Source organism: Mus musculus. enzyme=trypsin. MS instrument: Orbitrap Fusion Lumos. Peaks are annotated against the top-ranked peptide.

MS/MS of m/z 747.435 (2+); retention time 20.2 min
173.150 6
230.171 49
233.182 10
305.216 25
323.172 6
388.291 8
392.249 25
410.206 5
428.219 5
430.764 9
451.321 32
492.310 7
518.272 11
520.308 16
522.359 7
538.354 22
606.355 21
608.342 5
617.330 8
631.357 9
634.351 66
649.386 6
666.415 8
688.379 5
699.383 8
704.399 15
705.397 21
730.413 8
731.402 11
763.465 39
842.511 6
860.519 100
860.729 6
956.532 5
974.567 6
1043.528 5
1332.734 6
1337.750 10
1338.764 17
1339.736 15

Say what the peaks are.
860.519 = y5 | 634.351 = b3 | 763.465 = y4 | 451.321 = y1 | 305.216 = intact tag | 392.249 = b1 | 538.354 = y2 | 606.355 = a3 | 520.308 = b2 | 731.402 = b4 | 430.764 = y5^2+ | 666.415 = y3 | 617.330 = b3-NH3 | 492.310 = a2 | 974.567 = y6 | 842.511 = y5-H2O | 649.386 = y3-NH3 | 323.172 = int. PPQ | 410.206 = int. PPQS

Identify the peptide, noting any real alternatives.
[TMTpro]-SQNPPQSK[TMTpro] (prob. 99%)

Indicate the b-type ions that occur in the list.
b1, b2, b3 and b4.